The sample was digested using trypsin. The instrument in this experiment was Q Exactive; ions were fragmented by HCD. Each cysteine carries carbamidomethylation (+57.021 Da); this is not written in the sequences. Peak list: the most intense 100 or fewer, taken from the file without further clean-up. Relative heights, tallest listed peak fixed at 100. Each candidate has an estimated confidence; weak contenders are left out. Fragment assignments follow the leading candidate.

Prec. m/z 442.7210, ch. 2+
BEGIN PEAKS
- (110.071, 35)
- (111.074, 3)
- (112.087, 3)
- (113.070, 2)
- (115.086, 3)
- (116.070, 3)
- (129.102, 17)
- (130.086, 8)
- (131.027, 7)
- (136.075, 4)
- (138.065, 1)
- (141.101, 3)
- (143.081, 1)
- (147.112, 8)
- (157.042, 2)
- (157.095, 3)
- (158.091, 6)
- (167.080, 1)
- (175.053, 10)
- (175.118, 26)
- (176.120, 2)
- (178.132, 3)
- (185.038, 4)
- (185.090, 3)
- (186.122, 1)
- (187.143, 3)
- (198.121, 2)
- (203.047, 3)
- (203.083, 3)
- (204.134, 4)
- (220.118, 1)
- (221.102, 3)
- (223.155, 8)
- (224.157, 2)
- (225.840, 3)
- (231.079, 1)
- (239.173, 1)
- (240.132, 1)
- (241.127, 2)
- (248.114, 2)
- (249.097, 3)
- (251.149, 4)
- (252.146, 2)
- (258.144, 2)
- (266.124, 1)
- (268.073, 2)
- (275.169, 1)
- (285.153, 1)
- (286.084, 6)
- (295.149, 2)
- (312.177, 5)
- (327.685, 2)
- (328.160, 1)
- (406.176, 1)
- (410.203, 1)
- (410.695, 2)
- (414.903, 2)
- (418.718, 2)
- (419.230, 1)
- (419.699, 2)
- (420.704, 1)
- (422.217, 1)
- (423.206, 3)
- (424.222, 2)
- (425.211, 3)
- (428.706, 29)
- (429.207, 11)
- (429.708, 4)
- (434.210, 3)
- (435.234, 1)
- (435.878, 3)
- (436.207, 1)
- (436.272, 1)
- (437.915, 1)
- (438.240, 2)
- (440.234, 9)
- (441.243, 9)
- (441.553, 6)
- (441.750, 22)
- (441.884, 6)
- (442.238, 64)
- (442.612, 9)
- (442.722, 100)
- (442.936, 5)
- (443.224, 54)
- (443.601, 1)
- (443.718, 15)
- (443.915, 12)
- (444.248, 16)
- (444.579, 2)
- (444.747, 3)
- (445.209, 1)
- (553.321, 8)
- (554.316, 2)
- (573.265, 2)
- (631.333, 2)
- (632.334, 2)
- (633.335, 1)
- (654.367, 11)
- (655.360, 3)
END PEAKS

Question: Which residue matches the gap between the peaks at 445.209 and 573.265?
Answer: The residue matching the gap of 128.056 is glutamine (Q), residue mass 128.059.

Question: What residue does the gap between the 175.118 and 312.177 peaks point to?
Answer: The residue mass of histidine (H) is 137.059, which matches the gap of 137.059.

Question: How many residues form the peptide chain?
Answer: Length: 7 residues.

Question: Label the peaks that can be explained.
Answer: 175.118 (y1 +R), 312.177 (y2 +H), 440.234 (y3 +Q), 553.321 (y4 +L), 654.367 (y5 +T), 327.685 (y5^2+), 231.079 (b2 +M[+15.9949]T[-18.0106]), 445.209 (b4 +TL), 573.265 (b5 +Q), 158.091 (y1-17), 295.149 (y2-17), 423.206 (y3-17), 167.080 (b2-64), 203.083 (a2), 434.210 (precursor-17^2+), 442.722 (precursor^2+), 110.071 (imm(H)), 112.087 (imm(R-17)), 111.074 (imm(H) iso1), 176.120 (y1 iso1), 443.224 (precursor^2+ iso1)

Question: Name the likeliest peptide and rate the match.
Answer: M[+15.9949]T[-18.0106]TLQHR
Match confidence: fairly confident
Runners-up: n/a

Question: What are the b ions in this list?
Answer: b2, b4 and b5.